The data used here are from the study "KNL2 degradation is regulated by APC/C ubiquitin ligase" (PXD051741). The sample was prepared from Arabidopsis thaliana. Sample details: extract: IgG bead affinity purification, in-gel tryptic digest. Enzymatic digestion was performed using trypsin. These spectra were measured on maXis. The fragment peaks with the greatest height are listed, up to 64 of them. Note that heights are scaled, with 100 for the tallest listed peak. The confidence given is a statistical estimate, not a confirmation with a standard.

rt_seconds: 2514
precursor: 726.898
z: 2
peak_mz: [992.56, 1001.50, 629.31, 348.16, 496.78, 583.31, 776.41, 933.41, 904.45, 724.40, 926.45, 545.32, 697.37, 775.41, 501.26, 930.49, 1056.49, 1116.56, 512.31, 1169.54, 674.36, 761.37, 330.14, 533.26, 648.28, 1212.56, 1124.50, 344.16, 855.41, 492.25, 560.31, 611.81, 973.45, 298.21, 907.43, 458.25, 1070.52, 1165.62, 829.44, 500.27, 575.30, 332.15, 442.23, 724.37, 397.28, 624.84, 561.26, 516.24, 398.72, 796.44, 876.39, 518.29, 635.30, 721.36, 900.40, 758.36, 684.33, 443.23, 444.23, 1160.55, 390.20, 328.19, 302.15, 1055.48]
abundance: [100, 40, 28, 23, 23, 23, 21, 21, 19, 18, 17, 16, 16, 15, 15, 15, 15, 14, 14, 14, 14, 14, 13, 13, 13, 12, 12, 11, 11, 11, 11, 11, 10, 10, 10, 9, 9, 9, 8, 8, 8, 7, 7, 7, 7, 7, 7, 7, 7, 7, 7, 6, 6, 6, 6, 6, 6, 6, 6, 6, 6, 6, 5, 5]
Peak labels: 560.31 is y6 | 697.37 is y7 | 796.44 is y8 | 398.72 is y8^2+ | 992.56 is y10 | 496.78 is y10^2+ | 348.16 is b3 | 330.14 is b3-18 | 443.23 is b4-18
ID: (+26)-YGTIPVVHGTGGLR
Conf.: unlikely
Next best: none in contention
Neutral mass: 1451.781 Da